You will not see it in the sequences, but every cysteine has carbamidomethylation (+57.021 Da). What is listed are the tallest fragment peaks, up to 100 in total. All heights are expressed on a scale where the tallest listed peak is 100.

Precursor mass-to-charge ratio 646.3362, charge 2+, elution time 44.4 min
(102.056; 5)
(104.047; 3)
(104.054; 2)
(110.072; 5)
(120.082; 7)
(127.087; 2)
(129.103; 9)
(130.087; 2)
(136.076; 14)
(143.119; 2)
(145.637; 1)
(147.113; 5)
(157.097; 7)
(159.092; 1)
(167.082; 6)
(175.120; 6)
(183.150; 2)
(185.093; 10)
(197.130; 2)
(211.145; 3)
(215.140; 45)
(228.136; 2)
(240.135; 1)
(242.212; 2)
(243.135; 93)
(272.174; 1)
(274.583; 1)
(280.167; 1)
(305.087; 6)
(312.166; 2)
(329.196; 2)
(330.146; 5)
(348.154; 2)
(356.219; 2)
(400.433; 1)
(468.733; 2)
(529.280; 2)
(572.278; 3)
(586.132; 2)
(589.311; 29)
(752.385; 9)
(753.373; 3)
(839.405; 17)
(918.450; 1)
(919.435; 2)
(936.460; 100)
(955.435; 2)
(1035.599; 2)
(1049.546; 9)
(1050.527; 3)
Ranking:
  IEIPSYPYGPR: 0.99
Mods: none
Monoisotopic mass: 1290.6608 Da
Precursor error: -2.3 ppm
Explained intensity: 82%
From protein: Large ribosomal subunit protein bL28m (SMACR_08141, A0A8S8ZI80)
Protein positions: 70-80
Stretches of unproven order: I1-E2, S5-Y6, P7-Y8
Marked peaks: y(1) at 175.120; y(2) at 272.174; y(3) at 329.196; y(5) at 589.311; y(7) at 839.405; y(8) at 936.460; y(8)++ at 468.733; y(9) at 1049.546; b(2) at 243.135; b(3) at 356.219; y(3)-NH3 at 312.166; y(8)-H2O at 918.450; y(8)-NH3 at 919.435; a(2) at 215.140; int PS-CO at 157.097; int PS-H2O at 167.082; int IP-CO at 183.150; int PS at 185.093; int IP at 211.145; int PSY-H2O at 330.146; int PSY at 348.154; imm(E) at 102.056; imm(Y) at 136.076

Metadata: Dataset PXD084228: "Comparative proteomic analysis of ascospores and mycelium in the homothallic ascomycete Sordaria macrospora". The sample analysed here came from Sordaria macrospora. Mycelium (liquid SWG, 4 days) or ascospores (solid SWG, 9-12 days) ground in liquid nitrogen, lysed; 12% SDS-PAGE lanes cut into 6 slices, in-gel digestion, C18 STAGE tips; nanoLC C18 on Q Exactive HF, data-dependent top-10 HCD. Conditions of this sample: genotype: wild type; medium: SWG medium. The digesting enzyme was trypsin. Precursors were fragmented using HCD; instrument: Q Exactive HF.